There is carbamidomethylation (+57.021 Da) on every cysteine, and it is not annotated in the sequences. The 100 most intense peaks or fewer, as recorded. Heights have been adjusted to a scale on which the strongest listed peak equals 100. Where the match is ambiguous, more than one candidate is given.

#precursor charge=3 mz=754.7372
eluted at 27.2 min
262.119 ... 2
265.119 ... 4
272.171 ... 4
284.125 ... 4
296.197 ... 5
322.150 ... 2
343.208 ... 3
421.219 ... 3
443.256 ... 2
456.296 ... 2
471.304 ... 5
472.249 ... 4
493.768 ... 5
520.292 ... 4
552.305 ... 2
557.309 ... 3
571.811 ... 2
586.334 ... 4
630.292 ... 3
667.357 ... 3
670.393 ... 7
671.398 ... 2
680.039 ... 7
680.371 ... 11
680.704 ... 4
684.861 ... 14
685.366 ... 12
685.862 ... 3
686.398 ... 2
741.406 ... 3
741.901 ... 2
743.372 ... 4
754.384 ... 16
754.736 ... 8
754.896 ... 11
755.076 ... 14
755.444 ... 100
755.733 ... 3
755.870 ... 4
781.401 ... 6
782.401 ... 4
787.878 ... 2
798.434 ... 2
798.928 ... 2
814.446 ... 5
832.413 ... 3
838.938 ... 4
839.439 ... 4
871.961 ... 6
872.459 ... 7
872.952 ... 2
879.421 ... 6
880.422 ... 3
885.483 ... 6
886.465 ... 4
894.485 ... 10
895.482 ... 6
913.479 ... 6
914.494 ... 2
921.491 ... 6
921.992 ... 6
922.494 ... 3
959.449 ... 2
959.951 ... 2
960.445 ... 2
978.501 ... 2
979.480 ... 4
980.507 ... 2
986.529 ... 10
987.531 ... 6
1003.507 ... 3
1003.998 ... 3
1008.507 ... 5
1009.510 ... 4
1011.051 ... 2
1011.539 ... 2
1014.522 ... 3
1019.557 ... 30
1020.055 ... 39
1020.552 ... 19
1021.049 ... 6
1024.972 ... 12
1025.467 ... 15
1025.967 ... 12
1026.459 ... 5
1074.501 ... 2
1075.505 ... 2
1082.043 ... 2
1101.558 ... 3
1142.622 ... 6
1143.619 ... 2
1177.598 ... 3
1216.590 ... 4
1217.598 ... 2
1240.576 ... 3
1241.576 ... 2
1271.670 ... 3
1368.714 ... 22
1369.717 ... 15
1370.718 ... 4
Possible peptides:
- SHPVVFNLPEGVTAEVDKAPR: high, 99%
Modified residues: none; Theoretical neutral mass: 2261.1804 Da; Precursor error: +4.1 ppm; Share of listed intensity explained: 56%; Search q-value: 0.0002; Taxon: Myxococcus xanthus; Neutral mass: 2261.190 Da
What each peak is: internal FN = 262.119 | y2 = 272.171 | internal PEG = 284.125 | internal PVV = 296.197 | b3 = 322.150 | y3 = 343.208 | b4 = 421.219 | y4 = 471.304 | y9²⁺ = 493.768 | b5 = 520.292 | internal PVVFN = 557.309 | y11²⁺ = 571.811 | y5 = 586.334 | b6 = 667.357 | internal PVVFNL = 670.393 | internal PVVFNL+i = 671.398 | y19³⁺ = 680.039 | y19³⁺+i = 680.371 | y19³⁺+2i = 680.704 | y13²⁺ = 684.861 | y13²⁺+i = 685.366 | y13²⁺+2i = 685.862 | y14²⁺ = 741.406 | precursor³⁺ = 754.736 | precursor³⁺+i = 755.076 | b7 = 781.401 | b7+i = 782.401 | y15²⁺ = 798.434 | y7 = 814.446 | b16²⁺ = 838.938 | b16²⁺+i = 839.439 | y16²⁺ = 871.961 | y16²⁺+i = 872.459 | y8 = 885.483 | b8 = 894.485 | b8+i = 895.482 | y17²⁺ = 921.491 | y17²⁺+i = 921.992 | y17²⁺+2i = 922.494 | y9 = 986.529 | y9+i = 987.531 | y19-NH3²⁺ = 1011.051 | y19²⁺ = 1019.557 | y19²⁺+i = 1020.055 | y19²⁺+2i = 1020.552 | y19²⁺+3i = 1021.049 | y11 = 1142.622 | y11+i = 1143.619 | b11 = 1177.598 | y12 = 1271.670 | y13 = 1368.714 | y13+i = 1369.717 | y13+2i = 1370.718

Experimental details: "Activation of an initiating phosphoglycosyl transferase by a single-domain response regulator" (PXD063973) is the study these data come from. Organism: Myxococcus xanthus DK 1622. The sample was digested using trypsin. The measurements used Orbitrap Exploris 480 as the mass spectrometer and HCD for fragmentation.